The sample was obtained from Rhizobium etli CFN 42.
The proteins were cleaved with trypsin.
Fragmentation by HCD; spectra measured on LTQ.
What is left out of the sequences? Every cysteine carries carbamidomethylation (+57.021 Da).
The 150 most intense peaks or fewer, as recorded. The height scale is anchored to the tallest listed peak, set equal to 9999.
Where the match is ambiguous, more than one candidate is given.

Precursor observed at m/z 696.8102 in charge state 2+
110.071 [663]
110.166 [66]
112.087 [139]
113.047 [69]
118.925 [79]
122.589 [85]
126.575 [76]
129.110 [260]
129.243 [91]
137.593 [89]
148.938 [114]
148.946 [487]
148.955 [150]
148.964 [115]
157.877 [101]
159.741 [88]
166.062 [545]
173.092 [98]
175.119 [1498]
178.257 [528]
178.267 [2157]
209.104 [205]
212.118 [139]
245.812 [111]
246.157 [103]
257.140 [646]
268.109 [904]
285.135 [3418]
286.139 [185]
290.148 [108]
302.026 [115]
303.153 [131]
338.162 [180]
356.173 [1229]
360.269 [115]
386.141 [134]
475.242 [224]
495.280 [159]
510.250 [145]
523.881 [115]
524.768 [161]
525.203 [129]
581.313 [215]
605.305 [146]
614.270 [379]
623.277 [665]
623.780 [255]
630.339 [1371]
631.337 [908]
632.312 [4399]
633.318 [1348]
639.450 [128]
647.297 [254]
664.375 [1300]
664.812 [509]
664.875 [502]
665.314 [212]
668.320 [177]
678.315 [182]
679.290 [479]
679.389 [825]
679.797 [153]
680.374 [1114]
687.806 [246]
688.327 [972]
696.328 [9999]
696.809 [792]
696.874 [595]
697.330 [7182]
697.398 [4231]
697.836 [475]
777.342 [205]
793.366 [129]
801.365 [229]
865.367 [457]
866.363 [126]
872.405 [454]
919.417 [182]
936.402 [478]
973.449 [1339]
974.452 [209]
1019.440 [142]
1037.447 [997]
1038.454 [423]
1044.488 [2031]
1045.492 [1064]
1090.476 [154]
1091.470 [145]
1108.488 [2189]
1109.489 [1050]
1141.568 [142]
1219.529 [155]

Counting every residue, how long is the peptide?
12 amino acid residues.

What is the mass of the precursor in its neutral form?
Taking the proton mass 1.00728 off the m/z and then multiplying by 2 gives 1391.606 Da.

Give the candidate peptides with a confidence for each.
FHATAGM(+15.99)FSHDR, probability 99%

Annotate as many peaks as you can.
* 285.135 = b2
* 1108.488 = y10
* 1044.488 = y10-CH4SO
* 175.119 = y1
* 973.449 = y9-CH4SO
* 356.173 = b3
* 1045.492 = y10-CH4SO 13C
* 1109.489 = y10 13C
* 1037.447 = y9
* 696.809 = p^2
* 623.277 = y11^2
* 110.071 = imm(H)
* 257.140 = a2
* 664.812 = p-CH4SO^2
* 936.402 = y8
* 865.367 = y7
* 872.405 = y8-CH4SO
* 1038.454 = y9 13C
* 614.270 = y11-H2O^2
* 623.780 = y11^2 13C
* 687.806 = p-H2O^2
* 801.365 = y7-CH4SO
* 665.314 = p-CH4SO^2 13C
* 974.452 = y9-CH4SO 13C
* 286.139 = b2 13C
* 338.162 = b3-H2O
* 668.320 = b7-CH4SO
* 1090.476 = y10-H2O
* 1091.470 = y10-H2O 13C
* 510.250 = b5-H2O
* 1019.440 = y9-H2O
* 112.087 = imm(R-NH3)
* 866.363 = y7 13C
* 290.148 = y2

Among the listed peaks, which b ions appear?
b2 and b3.

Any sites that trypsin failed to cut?
Zero missed sites.